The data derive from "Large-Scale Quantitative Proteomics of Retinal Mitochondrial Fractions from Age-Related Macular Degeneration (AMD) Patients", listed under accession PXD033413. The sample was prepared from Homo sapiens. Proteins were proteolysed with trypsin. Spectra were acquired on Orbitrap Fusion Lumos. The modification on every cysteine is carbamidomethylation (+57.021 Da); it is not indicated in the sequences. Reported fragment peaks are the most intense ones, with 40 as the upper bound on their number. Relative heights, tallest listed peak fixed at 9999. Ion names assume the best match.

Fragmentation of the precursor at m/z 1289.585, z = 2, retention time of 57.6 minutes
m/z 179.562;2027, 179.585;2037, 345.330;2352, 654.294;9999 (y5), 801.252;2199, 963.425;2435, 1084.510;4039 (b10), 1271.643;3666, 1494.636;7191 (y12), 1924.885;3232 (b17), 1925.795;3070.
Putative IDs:
#1 FIIGAHGCEVPVEDREDPYSCK: 0.60
Measured neutral mass: 2577.155 Da